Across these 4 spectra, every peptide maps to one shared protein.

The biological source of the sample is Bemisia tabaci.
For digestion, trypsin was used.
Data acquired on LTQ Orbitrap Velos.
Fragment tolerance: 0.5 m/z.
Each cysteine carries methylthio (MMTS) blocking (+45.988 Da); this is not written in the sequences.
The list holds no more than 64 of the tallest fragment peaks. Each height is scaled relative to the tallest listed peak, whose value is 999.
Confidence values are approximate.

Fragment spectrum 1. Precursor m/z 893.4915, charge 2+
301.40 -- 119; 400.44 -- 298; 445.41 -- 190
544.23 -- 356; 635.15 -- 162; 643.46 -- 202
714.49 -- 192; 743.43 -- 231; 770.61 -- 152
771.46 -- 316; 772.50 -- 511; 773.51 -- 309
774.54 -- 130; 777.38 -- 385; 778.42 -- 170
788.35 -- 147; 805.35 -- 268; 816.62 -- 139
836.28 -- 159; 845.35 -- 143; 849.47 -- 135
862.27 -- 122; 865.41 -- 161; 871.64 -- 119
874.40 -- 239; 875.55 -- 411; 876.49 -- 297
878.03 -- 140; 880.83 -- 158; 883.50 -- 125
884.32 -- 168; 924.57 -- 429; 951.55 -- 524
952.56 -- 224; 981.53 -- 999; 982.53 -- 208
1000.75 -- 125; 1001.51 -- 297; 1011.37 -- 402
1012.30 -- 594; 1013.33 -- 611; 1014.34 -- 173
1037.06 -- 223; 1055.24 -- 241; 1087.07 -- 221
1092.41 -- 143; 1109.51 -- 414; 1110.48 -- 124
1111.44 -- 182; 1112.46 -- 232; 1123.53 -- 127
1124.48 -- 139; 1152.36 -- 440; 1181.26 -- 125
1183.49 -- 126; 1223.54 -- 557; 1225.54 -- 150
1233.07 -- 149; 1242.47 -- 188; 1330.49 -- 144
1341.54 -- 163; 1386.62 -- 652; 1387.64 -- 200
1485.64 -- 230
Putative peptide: NWVYNQGPIAVVINAK
Match confidence: fairly confident
Also possible: none found
Annotation: {"y4": 445.41, "y5": 544.23, "y6": 643.46, "y7": 714.49, "y14^2": 743.43, "b6-17": 788.35, "b6": 805.35, "y15^2": 836.28, "b7-17": 845.35, "b7": 862.27, "precursor-18^2": 884.32, "y9": 924.57, "y10": 981.53, "y10 iso1": 982.53, "b9-17": 1055.24, "y11": 1109.51, "y11 iso1": 1110.48, "y12": 1223.54, "b11-17": 1225.54, "b11": 1242.47, "b12": 1341.54, "y13": 1386.62, "y13 iso1": 1387.64, "y14": 1485.64}

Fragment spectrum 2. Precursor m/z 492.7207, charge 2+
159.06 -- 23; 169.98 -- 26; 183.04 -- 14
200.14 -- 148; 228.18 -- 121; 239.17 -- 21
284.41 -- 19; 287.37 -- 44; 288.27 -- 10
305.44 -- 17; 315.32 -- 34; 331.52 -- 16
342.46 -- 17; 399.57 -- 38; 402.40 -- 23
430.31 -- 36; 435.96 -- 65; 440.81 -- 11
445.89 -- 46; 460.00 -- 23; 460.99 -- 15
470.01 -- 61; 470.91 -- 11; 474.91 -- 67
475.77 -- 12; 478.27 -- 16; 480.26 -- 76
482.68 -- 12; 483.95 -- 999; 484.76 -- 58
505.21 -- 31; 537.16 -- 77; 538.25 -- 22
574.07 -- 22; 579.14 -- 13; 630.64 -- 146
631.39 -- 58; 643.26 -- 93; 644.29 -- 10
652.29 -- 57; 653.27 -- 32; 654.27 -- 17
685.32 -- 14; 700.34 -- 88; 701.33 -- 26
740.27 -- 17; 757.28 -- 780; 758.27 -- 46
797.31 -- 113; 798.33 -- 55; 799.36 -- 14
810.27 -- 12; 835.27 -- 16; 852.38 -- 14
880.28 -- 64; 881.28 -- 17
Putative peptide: NINYCGVR
Match confidence: confident
Also possible: none found
Annotation: {"a2": 200.14, "b2": 228.18, "y7^2": 435.96, "y4": 480.26, "precursor-18^2": 483.95, "b4": 505.21, "y5": 643.26, "y5 iso1": 644.29, "y6": 757.28, "y6 iso1": 758.27}

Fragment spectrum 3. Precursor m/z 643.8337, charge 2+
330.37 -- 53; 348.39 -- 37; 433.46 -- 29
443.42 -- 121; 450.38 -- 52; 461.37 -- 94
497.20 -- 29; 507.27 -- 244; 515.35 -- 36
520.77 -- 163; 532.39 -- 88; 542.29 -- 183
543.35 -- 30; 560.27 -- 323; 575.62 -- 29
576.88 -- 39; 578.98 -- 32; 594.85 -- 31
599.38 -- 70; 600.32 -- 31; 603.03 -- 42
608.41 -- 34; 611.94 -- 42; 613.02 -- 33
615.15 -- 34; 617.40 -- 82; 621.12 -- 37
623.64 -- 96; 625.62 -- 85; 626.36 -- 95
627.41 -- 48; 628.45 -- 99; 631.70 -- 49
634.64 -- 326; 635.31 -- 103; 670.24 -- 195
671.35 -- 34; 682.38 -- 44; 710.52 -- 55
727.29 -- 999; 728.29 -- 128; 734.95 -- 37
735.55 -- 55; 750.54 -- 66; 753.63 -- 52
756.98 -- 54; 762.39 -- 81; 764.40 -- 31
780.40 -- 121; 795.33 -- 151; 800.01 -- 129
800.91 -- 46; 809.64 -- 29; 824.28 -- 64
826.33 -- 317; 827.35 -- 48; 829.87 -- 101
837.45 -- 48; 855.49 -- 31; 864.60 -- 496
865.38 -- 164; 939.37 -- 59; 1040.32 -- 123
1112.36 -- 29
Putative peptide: FVTLVGYGM[+15.9949]QR
Match confidence: confident
Also possible: none found
Annotation: {"b4": 461.37, "y4": 507.27, "y9^2": 520.77, "b5-18": 542.29, "b5-18 iso1": 543.35, "b5": 560.27, "b6-18": 599.38, "b6-18 iso1": 600.32, "b6": 617.40, "precursor-18^2": 634.64, "y5": 670.24, "y5 iso1": 671.35, "y6": 727.29, "y6 iso1": 728.29, "b7-18": 762.39, "b7": 780.40, "y7": 826.33, "y7 iso1": 827.35, "b8": 837.45, "y8": 939.37}

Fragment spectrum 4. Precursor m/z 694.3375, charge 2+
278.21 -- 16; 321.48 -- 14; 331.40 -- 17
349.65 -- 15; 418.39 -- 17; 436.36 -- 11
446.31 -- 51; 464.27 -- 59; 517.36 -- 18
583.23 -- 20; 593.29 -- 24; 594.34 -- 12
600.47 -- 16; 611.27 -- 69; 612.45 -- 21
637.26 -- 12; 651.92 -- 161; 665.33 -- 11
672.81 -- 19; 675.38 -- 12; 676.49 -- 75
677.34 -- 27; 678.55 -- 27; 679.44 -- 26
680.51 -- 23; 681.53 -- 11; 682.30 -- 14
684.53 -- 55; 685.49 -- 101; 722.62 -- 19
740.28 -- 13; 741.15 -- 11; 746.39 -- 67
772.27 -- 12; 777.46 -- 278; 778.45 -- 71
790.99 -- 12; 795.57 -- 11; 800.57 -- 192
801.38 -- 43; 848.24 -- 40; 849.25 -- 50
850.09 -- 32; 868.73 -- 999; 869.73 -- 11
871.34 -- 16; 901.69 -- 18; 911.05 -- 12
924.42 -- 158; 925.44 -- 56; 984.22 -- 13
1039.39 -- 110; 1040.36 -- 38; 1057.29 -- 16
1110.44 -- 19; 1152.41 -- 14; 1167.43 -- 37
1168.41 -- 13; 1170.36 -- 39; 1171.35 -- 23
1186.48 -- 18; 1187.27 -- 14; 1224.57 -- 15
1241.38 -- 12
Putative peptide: YGGADFPYWIAK
Match confidence: confident
Also possible: none found
Annotation: {"b5": 464.27, "b6-18": 593.29, "b6-18 iso1": 594.34, "b6": 611.27, "b6 iso1": 612.45, "precursor-18^2": 685.49, "y6": 777.46, "y6 iso1": 778.45, "y7": 924.42, "y7 iso1": 925.44, "y8 or b9-18": 1039.39, "y10": 1167.43, "y10 iso1": 1168.41, "b10": 1170.36, "b10 iso1": 1171.35}

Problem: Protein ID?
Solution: Uncharacterized protein (BEMITA_LOCUS2461, A0A9P0G2N6).

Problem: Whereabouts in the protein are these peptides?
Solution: NWVYNQGPIAVVINAK (240-255), FVTLVGYGMQR (279-289), YGGADFPYWIAK (290-301), NINYCGVR (319-326).

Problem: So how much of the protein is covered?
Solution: 7% coverage, from 47 of 672 residues.